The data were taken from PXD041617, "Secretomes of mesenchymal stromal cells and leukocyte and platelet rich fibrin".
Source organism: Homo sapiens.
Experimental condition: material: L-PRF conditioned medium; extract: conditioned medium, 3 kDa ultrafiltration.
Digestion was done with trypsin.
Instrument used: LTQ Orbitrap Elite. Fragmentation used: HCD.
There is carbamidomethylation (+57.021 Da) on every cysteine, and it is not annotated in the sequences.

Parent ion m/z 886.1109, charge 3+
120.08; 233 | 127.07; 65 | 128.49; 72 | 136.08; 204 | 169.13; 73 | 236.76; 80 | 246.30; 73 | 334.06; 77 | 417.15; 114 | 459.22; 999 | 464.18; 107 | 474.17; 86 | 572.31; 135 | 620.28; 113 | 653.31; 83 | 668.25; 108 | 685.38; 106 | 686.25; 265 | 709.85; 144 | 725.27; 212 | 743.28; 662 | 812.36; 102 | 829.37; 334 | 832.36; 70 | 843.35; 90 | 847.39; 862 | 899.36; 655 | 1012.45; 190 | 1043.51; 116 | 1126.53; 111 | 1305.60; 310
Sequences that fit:
- QAFQGDSIPVFDLLILGVGPDGHTC 0.90
Modified residues: only the fixed ones
Chemical formula: C119H182N30O37S
Mass error: +4.0 ppm
Cleavages seen: 9 of 24
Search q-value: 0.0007
From protein: 6-phosphogluconolactonase (PGLS, O95336)
Protein positions: 132-156
Taxon: Homo sapiens
Neutral mass: 2655.311 Da
Specificity: one end was not made by the enzyme
Residues the ladder does not order: Q1-I8, P9-V10, F11-D12, G17-V18, P20-D21, H23-C25
Labelled peaks: 120.08 -> F immonium, 417.15 -> y3, 459.22 -> int PVFD, 474.17 -> y4, 572.31 -> int PVFDL, 668.25 -> y6-H2O, 685.38 -> int PVFDLL, 686.25 -> y6, 725.27 -> y7-H2O, 743.28 -> y7, 829.37 -> b8-H2O, 847.39 -> b8, 899.36 -> y9, 1012.45 -> y10, 1043.51 -> b10, 1305.60 -> b12